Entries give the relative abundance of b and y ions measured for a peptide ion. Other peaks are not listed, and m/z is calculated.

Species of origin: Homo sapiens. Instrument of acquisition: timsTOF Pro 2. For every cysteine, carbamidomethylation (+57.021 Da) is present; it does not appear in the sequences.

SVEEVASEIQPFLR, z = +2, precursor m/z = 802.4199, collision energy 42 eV
[
435.27 ... 89 "y3"
445.19 ... 67 "b4"
532.32 ... 87 "y4"
544.26 ... 80 "b5"
660.38 ... 100 "y5"
702.33 ... 68 "b7"
773.47 ... 59 "y6"
831.37 ... 53 "b8"
902.51 ... 45 "y7"
989.54 ... 27 "y8"
1060.58 ... 100 "y9"
1159.65 ... 46 "y10"
1288.69 ... 47 "y11"
1417.73 ... 39 "y12"
]

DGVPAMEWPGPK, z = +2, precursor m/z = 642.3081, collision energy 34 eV
[
244.17 ... 75 "y2"
584.32 ... 77 "y5"
713.36 ... 77 "y6"
844.40 ... 29 "y7"
915.44 ... 41 "y8"
1012.49 ... 100 "y9"
]

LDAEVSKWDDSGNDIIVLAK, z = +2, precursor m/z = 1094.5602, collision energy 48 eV
[
218.15 ... 53 "y2"
300.16 ... 63 "b3"
331.23 ... 82 "y3"
543.39 ... 100 "y5"
743.39 ... 70 "b7"
929.47 ... 79 "b8"
1029.59 ... 61 "y10"
1159.53 ... 23 "b10"
1445.73 ... 44 "y13"
]

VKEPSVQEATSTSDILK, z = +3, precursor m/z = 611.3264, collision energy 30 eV
[
228.17 ... 73 "b2"
384.72 ... 100 "b7²⁺"
432.74 ... 69 "y8²⁺"
449.24 ... 66 "b8²⁺"
454.27 ... 26 "b4"
488.31 ... 43 "y4"
535.28 ... 64 "b10²⁺"
541.30 ... 68 "b5"
575.34 ... 47 "y5"
578.80 ... 54 "b11²⁺"
596.81 ... 68 "y11²⁺"
640.37 ... 32 "b6"
676.39 ... 19 "y6"
763.42 ... 55 "y7"
768.43 ... 24 "b7"
864.47 ... 88 "y8"
866.95 ... 81 "y16²⁺"
897.47 ... 60 "b8"
935.50 ... 25 "y9"
968.50 ... 22 "b9"
1064.55 ... 57 "y10"
1069.55 ... 24 "b10"
1192.61 ... 12 "y11"
]

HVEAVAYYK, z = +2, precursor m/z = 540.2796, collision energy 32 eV
[
310.18 ... 100 "y2"
366.18 ... 80 "b3"
437.21 ... 58 "b4"
473.24 ... 61 "y3"
536.28 ... 51 "b5"
544.28 ... 12 "y4"
607.32 ... 58 "b6"
714.38 ... 44 "y6"
770.38 ... 71 "b7"
843.42 ... 46 "y7"
942.49 ... 11 "y8"
]

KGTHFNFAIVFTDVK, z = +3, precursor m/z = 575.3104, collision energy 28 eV
[
343.17 ... 83 "b6²⁺"
361.21 ... 20 "y3"
411.24 ... 76 "y7²⁺"
416.71 ... 54 "b7²⁺"
452.23 ... 57 "b8²⁺"
462.26 ... 36 "y4"
508.77 ... 57 "b9²⁺"
558.30 ... 100 "b10²⁺"
609.32 ... 25 "y5"
685.34 ... 64 "b6"
708.39 ... 71 "y6"
821.48 ... 52 "y7"
832.41 ... 33 "b7"
892.51 ... 43 "y8"
903.45 ... 41 "b8"
1016.53 ... 68 "b9"
1039.58 ... 49 "y9"
]

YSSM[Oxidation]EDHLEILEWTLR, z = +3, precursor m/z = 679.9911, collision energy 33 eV
[
433.65 ... 97 "b7²⁺"
490.19 ... 17 "b8²⁺"
554.72 ... 79 "b9²⁺"
817.46 ... 100 "y6"
866.30 ... 71 "b7"
930.54 ... 79 "y7"
979.38 ... 22 "b8"
1059.58 ... 37 "y8"
1108.43 ... 77 "b9"
1221.51 ... 49 "b10"
]

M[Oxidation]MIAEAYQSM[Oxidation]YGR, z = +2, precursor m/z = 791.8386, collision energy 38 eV
[
232.14 ... 55 "y2"
279.08 ... 66 "b2"
392.17 ... 76 "b3"
395.20 ... 25 "y3"
592.25 ... 52 "b5"
629.27 ... 79 "y5"
757.33 ... 48 "y6"
826.35 ... 42 "b7"
920.39 ... 47 "y7"
954.41 ... 82 "b8"
991.43 ... 38 "y8"
1120.47 ... 28 "y9"
1191.51 ... 100 "y10"
1304.59 ... 56 "y11"
]